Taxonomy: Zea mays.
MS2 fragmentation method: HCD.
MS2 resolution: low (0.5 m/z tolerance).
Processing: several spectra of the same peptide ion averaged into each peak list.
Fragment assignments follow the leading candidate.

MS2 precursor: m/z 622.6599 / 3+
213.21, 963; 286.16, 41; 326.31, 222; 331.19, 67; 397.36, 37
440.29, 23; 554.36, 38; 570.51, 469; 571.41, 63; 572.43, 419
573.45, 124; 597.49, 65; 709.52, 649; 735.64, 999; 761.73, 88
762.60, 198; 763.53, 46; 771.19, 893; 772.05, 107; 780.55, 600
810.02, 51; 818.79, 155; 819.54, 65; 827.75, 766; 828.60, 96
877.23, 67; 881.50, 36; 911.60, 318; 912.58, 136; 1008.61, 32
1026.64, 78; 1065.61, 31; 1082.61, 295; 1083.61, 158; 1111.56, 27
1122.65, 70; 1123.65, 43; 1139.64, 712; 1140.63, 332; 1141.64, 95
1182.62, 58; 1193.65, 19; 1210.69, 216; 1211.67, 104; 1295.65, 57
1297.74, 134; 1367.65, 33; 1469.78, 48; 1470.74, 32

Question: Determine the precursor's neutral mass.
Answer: The value is 1864.958 Da, the product of (m/z − 1.00728) and 3.

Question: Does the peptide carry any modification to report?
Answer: No reportable modification.

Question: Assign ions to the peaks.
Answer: {"y5": 572.43, "y6": 709.52, "y7": 780.55, "y8": 911.60, "y10": 1082.61, "y11": 1139.64, "y11++": 570.51, "y12": 1210.69, "y13": 1297.74, "y15": 1469.78, "y15++": 735.64, "y16++": 771.19, "y17++": 827.75, "y18++": 877.23, "b2": 213.21, "b3": 326.31, "b4": 397.36, "y4-H2O": 440.29, "y5-H2O": 554.36, "y9-NH3": 1008.61, "y10-NH3": 1065.61, "y11-NH3": 1122.65, "y12-NH3": 1193.65, "y7-H2O or y16-NH3++": 762.60, "y17-H2O++ or y17-NH3++": 818.79, "y5 iso1": 573.45, "y8 iso1": 912.58, "y10 iso1": 1083.61, "y11-NH3 iso1": 1123.65, "y11 iso1": 1140.63, "y12 iso1": 1211.67, "y15 iso1": 1470.74}

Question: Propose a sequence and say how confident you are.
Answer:
- IVLAGDSAGGNMAHNVAIR (99%)